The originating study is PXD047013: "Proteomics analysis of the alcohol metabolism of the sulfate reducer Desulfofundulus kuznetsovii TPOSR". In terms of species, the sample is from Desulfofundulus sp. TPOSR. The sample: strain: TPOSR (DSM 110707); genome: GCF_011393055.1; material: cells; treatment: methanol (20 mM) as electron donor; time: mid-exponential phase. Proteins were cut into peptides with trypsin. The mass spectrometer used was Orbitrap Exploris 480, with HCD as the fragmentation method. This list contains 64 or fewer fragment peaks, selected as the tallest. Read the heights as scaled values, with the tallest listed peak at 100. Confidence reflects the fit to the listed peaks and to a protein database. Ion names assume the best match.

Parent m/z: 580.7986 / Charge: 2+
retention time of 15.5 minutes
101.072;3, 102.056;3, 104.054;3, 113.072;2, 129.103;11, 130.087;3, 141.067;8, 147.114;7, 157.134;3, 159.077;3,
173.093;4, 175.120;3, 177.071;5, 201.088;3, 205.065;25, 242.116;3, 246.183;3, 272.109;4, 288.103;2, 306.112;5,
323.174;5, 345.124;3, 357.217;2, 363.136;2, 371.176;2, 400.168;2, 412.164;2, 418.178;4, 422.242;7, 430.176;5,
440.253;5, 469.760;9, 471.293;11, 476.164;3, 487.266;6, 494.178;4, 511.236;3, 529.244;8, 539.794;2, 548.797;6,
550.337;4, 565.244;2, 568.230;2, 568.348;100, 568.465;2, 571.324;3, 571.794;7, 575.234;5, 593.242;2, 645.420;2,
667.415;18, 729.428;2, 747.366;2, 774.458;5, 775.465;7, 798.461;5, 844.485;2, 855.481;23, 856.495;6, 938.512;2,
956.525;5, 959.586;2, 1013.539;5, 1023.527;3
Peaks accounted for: 147.114 [y(1)], 246.183 [y(2)], 471.293 [y(4)], 568.348 [y(5)], 667.415 [y(6)], 798.461 [y(7)], 855.481 [y(8)], 956.525 [y(9)], 1013.539 [y(10)], 205.065 [b(2)], 306.112 [b(3)], 363.136 [b(4)], 494.178 [b(5)], 593.242 [b(6)], 129.103 [y(1)-18], 130.087 [y(1)-17], 357.217 [y(3)-17], 938.512 [y(9)-18], 469.760 [y(9)-18^2], 141.067 [b(2)-64], 242.116 [b(3)-64], 288.103 [b(3)-18], 345.124 [b(4)-18], 430.176 [b(5)-64], 476.164 [b(5)-18], 529.244 [b(6)-64], 575.234 [b(6)-18], 177.071 [a(2)], 548.797 [precursor-64^2], 571.794 [precursor-18^2], 159.077 [internal GT], 323.174 [internal PPQ], 422.242 [internal VPPQ], 101.072 [Q immonium], 104.054 [M immonium]
Possible sequences: {"M[Oxidation]GTGMVPPQVK": "99%"}
Modifications: oxidation on M1; Elemental formula: C49H85N13O15S2; Monoisotopic mass: 1159.5730 Da; Error: +8.3 ppm; Share of listed intensity explained: 77%; Bond coverage: 9 of 10; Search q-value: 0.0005; Protein: Acetyl-CoA synthetase (SAMN02745219_02866, A0A1M6KFQ1)